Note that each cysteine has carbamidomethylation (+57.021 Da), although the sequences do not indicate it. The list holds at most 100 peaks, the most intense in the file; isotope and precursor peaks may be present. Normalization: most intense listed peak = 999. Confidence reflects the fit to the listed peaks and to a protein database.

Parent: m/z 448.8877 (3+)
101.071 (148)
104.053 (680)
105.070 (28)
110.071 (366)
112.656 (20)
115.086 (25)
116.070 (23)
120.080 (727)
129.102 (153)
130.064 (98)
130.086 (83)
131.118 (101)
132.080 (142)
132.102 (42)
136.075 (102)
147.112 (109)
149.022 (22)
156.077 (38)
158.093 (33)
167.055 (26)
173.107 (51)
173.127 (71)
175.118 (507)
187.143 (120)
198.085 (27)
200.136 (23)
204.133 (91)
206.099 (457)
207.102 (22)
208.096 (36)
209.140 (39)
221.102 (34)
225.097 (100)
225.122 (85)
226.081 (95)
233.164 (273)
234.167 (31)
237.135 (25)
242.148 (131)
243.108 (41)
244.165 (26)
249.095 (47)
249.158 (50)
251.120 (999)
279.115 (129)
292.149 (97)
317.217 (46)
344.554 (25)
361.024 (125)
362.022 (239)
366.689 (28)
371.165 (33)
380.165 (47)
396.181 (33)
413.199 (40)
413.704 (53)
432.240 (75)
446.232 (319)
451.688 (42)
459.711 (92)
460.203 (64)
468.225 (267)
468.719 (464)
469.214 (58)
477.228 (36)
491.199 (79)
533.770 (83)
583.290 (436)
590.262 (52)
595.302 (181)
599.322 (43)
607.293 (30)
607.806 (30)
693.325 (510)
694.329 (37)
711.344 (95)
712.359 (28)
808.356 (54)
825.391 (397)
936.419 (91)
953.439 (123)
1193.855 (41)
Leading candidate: MFIQNQHVGDR (99%)
Mods: none; Monoisotopic mass: 1343.6405 Da; Error: +0.6 ppm; Intensity explained: 58%; Bond coverage: 7 of 10; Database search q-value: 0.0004; Source protein: Phospho-2-dehydro-3-deoxyheptonate aldolase (DASC09_002700, A0AAV5QEU8); Location: 7-17; Neutral mass: 1343.641 Da; Order not fixed by the main ion series: M1-F2, V8-D10
Peaks accounted for: 101.071: immonium Q, 104.053: immonium M, 110.071: immonium H, 120.080: immonium F, 158.093: y1-NH3, 175.118: y1, 209.140: int. HV-CO, 237.135: int. HV, 242.148: int. IQ, 243.108: int. QN, 251.120: a2, 279.115: b2, 292.149: y5(2+), 371.165: int. QNQ, 380.165: int. NQH, 413.199: y7(2+), 446.232: y4, 468.225: y8-H2O(2+), 468.719: y8-NH3(2+), 477.228: y8(2+), 533.770: y9(2+), 583.290: y5, 711.344: y6, 825.391: y7, 936.419: y8-NH3, 953.439: y8

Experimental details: The sample analysed here came from Saccharomycopsis capsularis. Sample conditions: strain: NRRL Y-17639; genotype: tRNA-Leu(CAG) deletion; material: cells; medium: YPD agar; time: 3 days vegetative growth. The peptides result from digestion with trypsin. Instrument: Q Exactive. The software merged each recognised isotope cluster into one peak at charge 1.